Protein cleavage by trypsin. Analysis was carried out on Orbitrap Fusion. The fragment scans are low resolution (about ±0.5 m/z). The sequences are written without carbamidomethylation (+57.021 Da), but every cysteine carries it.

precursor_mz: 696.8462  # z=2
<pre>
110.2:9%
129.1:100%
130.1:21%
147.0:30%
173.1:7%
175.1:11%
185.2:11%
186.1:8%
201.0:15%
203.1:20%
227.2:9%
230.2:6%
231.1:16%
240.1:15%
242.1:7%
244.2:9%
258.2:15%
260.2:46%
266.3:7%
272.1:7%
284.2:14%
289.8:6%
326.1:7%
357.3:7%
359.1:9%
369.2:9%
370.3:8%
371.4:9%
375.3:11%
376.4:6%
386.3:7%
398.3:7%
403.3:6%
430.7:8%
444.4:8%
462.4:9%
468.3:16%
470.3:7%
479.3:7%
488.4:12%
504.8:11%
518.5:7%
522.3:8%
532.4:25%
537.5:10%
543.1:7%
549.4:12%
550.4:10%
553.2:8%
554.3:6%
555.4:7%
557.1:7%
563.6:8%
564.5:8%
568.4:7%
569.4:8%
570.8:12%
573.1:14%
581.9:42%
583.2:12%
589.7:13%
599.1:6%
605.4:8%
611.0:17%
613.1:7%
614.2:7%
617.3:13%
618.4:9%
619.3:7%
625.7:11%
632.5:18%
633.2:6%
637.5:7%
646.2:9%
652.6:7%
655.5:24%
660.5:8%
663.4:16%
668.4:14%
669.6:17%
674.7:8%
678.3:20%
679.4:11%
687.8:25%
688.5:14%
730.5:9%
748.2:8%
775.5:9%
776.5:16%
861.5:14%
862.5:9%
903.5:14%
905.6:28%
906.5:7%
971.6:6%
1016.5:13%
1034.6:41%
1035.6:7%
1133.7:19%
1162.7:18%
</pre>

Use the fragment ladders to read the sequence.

With a charge of 2+, the precursor at m/z 696.8462 amounts to 1391.678 Da as a neutral molecule.

y series from the C-terminal end, starting value H2O + H+ (19.018):
y2 260.2: +241.2 = possibly K/Q + L/I
y3 375.3: +115.1 = D
y4 462.4: +87.1 = S
y5 549.4: +87.0 = S
y6 663.4: +114.0 = N
y7 776.5: +113.1 = L/I
y8 905.6: +129.1 = E
y9 1034.6: +129.0 = E
y10 1162.7: +128.1 = K/Q
Last y -> MH+ (whole peptide): 230.0 = possibly D + D, or E + T, or M + V

b ions in order from the N-terminus, measured from a proton (1.007):
b2 231.1: +230.1 = possibly D + D, or E + T, or M + V
b4 488.4: +257.3 = possibly A + W, or C(+57.02) + P, or E + K/Q, or R + T
b5 617.3: +128.9 = E
b6 730.5: +113.2 = L/I
b(n) 1133.7: +403.2 = a gap of unknown composition
Delta (MH+ - H2O - last b): 241.0 = possibly K/Q + L/I

From these steps alone: <230.1>(K/Q)EELNSSD<241.2>. L stands for leucine or isoleucine, which have the same mass.

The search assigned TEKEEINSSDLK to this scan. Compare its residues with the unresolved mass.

230.1 Da is TE, whose residues add up to 230.090.
241.2 Da is LK, whose residues add up to 241.179.
Whole peptide: calculated 1391.678 Da, measured 1391.678.

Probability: 99%
Marked peaks: y2 (260.2), y3 (375.3), y4 (462.4), y5 (549.4), y6 (663.4), y7 (776.5), y8 (905.6), y9 (1034.6), y10 (1162.7), y10^2+ (581.9), b2 (231.1), b4 (488.4), b5 (617.3), b6 (730.5), b10 (1133.7), y1-H2O (129.1), y3-H2O (357.3), y5-NH3 (532.4), y9-H2O (1016.5), b4-H2O (470.3), a8 (903.5), y8 isotope (906.5), y9 isotope (1035.6)